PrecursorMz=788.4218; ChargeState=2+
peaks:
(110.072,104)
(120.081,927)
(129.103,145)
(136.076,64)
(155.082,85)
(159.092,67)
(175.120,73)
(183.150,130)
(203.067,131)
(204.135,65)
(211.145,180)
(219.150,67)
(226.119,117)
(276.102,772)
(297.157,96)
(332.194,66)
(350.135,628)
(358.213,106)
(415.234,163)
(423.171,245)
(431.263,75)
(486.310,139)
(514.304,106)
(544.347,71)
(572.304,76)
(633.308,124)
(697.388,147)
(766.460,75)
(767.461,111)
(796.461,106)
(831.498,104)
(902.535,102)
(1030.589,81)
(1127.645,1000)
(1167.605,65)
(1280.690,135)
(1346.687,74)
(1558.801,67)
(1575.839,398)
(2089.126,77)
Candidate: SDFVPGAASSLLVQGK, probability 99%
Chemical formula: C70H114N18O23
Precursor error: -0.9 ppm
Intensity explained: 56%
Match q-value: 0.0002
Organism: Streptomyces rimosus
Observed mass: 1574.829 Da
Matched peaks: 120.081 -> immonium F | 129.103 -> y1-18 | 155.082 -> internal-PG | 203.067 -> b2 | 204.135 -> y2 | 226.119 -> internal-PGA | 297.157 -> internal-PGAA | 332.194 -> y3 | 350.135 -> b3 | 431.263 -> y4 | 544.347 -> y5 | 831.498 -> y8 | 902.535 -> y9 | 1030.589 -> y11 | 1127.645 -> y12 | 1575.839 -> parent

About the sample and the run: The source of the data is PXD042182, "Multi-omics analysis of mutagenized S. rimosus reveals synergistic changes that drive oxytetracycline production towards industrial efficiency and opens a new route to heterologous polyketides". The sample analysed here came from Streptomyces rimosus subsp. rimosus. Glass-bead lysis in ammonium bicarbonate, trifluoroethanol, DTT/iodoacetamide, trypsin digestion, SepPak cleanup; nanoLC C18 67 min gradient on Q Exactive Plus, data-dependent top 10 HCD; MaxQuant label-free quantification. Recorded for this sample: material: cells. The proteins underwent trypsin digestion. The peak lists were processed by MaxQuant, which moves fragments of known charge to their 1+ m/z.